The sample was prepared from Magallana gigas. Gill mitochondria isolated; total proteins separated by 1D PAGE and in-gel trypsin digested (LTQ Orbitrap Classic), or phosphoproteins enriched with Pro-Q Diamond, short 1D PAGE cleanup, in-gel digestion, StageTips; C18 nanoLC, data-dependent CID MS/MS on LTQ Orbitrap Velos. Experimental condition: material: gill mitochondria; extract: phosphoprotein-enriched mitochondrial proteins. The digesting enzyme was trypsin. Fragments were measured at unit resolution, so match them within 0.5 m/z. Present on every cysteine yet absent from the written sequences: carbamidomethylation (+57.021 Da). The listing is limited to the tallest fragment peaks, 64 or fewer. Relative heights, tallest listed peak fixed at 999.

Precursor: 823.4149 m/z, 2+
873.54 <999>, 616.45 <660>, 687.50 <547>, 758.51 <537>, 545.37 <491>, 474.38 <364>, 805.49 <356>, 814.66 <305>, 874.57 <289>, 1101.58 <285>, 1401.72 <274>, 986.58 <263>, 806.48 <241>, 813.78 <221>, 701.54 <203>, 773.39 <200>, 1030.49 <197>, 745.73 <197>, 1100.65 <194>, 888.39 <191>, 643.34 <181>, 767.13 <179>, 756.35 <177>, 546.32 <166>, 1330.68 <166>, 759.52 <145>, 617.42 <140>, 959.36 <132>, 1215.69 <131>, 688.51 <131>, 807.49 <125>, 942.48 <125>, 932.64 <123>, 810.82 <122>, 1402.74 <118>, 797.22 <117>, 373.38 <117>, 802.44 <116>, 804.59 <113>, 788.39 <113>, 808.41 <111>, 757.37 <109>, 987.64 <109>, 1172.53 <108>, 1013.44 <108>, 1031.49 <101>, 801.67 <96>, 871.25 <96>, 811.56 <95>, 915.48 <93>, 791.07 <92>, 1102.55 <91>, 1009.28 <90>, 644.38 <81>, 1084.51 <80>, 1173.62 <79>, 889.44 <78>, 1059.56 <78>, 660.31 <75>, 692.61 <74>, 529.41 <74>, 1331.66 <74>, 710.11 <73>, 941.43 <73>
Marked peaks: 373.38: y3, 474.38: y4, 545.37: y5, 616.45: y6, 687.50: y7, 758.51: y8, 873.54: y9, 986.58: y10, 1100.65: y11, 1215.69: y12, 1330.68: y13, 1401.72: y14, 701.54: y14(2+), 767.13: y15(2+), 660.31: b6, 773.39: b7, 888.39: b8, 959.36: b9, 1030.49: b10, 1101.58: b11, 1172.53: b12, 692.61: y14-H2O(2+), 643.34: b6-NH3, 756.35: b7-NH3, 941.43: b9-H2O, 942.48: b9-NH3, 1013.44: b10-NH3, 1084.51: b11-NH3, 814.66: parent-H2O(2+), 617.42: y6 isotope, 644.38: b6-NH3 isotope, 688.51: y7 isotope, 757.37: b7-NH3 isotope, 759.52: y8 isotope, 874.57: y9 isotope, 889.44: b8 isotope, 987.64: y10 isotope, 1031.49: b10 isotope, 1102.55: b11 isotope, 1173.62: b12 isotope, 1331.66: y13 isotope, 1402.74: y14 isotope
Suggested sequence: IMADDNLDAAAATVVR
Conf.: very high, 99%
Theoretical neutral mass: 1644.8141 Da
Intensity explained: 76%
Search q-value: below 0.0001
Precursor neutral mass: 1644.815 Da